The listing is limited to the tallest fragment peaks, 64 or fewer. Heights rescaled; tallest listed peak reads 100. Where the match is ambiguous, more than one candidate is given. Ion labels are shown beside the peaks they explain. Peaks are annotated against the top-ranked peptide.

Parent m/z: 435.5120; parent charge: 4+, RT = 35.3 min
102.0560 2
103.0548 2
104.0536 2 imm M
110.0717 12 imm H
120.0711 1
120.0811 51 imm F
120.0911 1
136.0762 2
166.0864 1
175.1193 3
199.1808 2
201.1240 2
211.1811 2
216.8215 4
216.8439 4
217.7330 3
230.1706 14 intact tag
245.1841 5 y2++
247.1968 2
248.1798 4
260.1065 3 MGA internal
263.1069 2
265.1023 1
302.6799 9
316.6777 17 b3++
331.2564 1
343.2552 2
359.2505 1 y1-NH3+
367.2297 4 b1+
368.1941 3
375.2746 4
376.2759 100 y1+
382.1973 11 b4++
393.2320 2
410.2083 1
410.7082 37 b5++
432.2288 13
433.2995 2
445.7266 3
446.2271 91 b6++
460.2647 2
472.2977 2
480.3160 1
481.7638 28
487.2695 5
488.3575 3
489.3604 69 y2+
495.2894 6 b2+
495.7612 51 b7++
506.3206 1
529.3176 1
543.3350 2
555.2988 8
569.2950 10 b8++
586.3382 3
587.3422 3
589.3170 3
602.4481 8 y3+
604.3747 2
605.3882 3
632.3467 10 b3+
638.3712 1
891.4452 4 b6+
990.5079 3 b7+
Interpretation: (tmt)-HQHMGAVFLLK(tmt)
Confidence: very strong
Lower-ranked matches: none close
Elemental formula: C75[13C]8H133N19[15N]2O17S; Precursor mass error: +4.1 ppm; Bonds covered: 10 of 10; Organism: Rattus norvegicus; Stretches of unproven order: none

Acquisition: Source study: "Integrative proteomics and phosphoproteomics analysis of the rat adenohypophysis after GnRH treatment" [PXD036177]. The sample derives from Rattus norvegicus. Enzymatic digestion was performed using trypsin. Spectra from Q Exactive HF, fragmentation method HCD.